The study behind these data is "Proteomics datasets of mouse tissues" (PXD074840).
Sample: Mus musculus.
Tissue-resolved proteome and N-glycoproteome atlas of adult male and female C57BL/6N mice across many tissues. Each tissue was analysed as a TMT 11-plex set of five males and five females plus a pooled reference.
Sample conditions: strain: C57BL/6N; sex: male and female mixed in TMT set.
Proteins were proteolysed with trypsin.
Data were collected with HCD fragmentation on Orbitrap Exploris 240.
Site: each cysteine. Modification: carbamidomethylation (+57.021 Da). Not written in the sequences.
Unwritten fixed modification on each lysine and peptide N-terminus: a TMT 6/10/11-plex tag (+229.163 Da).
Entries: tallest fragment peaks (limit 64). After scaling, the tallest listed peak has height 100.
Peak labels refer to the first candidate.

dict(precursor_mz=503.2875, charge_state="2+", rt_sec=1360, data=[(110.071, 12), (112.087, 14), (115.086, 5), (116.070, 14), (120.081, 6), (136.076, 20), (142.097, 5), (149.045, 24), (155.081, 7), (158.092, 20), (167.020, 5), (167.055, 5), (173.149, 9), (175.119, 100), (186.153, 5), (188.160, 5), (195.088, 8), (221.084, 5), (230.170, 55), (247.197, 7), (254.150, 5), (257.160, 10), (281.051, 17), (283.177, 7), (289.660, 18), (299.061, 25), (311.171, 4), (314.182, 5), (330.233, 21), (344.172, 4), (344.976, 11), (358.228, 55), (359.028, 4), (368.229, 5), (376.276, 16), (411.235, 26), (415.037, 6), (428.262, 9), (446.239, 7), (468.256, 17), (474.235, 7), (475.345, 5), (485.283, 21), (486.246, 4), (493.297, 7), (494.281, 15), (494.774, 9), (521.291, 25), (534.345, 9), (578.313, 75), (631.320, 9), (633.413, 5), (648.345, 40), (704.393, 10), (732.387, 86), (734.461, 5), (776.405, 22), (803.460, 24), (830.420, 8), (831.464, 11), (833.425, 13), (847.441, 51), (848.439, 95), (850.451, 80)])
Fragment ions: 112.087 immonium R-NH3, 136.076 immonium Y, 155.081 internal GP, 158.092 y1-NH3, 175.119 y1, 230.170 tag ion, 254.150 internal PGV, 257.160 y2-NH3, 311.171 internal GPGV, 314.182 y3-NH3, 330.233 a1, 358.228 b1, 411.235 y4-NH3, 428.262 y4, 468.256 y5-NH3, 485.283 y5, 493.297 a2, 494.281 precursor-H2O(2+), 494.774 precursor-NH3(2+), 521.291 b2, 578.313 b3, 631.320 y6-NH3, 648.345 y6, 704.393 a5, 732.387 b5
Possible sequences:
- QYGPGVR: 0.98
PTMs: only the fixed ones; Formula: C42[13C]4H73N12[15N]O12; Precursor error: -0.2 ppm; Cleavages seen: 5 of 6; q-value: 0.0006; Organism: Mus musculus